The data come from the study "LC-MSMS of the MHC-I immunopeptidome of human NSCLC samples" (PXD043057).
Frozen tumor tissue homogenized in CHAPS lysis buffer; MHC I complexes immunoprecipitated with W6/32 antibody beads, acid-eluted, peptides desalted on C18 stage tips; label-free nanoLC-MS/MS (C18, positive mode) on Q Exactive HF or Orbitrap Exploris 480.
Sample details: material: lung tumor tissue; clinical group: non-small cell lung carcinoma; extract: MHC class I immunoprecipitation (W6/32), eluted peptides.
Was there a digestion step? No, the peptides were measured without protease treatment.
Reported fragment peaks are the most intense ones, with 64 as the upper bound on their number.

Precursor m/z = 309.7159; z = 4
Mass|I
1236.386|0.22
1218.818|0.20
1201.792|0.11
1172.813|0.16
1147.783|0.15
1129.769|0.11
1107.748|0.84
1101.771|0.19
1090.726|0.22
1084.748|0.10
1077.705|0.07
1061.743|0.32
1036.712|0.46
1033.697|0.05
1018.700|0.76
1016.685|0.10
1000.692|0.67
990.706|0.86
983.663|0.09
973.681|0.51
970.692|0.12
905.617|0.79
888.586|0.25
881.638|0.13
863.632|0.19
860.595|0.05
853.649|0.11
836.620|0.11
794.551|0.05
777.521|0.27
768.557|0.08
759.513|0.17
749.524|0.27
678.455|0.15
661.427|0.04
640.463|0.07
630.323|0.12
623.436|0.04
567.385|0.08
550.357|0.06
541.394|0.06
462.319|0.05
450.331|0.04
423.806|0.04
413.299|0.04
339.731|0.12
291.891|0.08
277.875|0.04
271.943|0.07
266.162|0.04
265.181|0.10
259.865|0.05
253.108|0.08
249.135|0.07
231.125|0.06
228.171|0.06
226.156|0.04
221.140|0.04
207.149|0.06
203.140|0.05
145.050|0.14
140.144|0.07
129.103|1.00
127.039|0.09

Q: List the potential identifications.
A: KHKRKKVKLA
Est. probability: 95%

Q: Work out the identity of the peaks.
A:
| m/z | ion |
|---|---|
| 203.140 | y2 |
| 970.692 | y8 |
| 1107.748 | y9 |
| 266.162 | b2 |
| 550.357 | b4 |
| 678.455 | b5 |
| 339.731 | b5^2 |
| 905.617 | b7 |
| 1090.726 | y9-NH3 |
| 249.135 | b2-NH3 |
| 661.427 | b5-NH3 |
| 888.586 | b7-NH3 |
| 1016.685 | b8-NH3 |
| 1129.769 | b9-NH3 |
| 413.299 | int KRK |
| 541.394 | int KRKK |